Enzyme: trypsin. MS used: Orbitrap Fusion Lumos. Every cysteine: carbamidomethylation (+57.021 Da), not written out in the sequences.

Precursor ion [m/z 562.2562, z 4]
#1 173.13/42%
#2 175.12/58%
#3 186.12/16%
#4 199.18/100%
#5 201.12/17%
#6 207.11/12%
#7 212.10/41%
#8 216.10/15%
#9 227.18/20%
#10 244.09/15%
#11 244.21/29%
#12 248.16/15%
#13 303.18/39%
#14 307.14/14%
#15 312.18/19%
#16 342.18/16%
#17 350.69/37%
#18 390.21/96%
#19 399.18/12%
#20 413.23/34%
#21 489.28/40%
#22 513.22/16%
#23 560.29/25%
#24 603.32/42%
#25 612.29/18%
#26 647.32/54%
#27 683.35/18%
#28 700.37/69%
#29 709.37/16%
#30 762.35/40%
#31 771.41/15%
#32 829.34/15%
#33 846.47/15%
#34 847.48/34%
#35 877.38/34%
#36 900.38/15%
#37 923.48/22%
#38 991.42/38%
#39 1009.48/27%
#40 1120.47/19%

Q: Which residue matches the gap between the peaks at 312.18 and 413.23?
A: They sit 101.05 apart, and that matches threonine (T) (residue mass 101.05).

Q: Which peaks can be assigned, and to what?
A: y1 +R 175.12 | y2 +H 312.18 | y3 +T 413.23 | y4 +F 560.29 | y5 +S 647.32 | y6 +D 762.35 | y7 +D 877.38 | y8 +N 991.42 | y9 +E 1120.47 | b2 +II 227.18 | a2 199.18 | internal NFH 399.18 | internal NFHN 513.22

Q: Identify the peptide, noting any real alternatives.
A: IINFHNVCGAENDDSFTHR (secure)

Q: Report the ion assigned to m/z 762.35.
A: m/z 762.35 is assigned as y6, that is, the last 6 residues (DSFTHR), charge 1+.

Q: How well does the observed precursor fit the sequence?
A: Calc. m/z 562.2565, error -0.6 ppm.

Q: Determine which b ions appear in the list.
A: b2.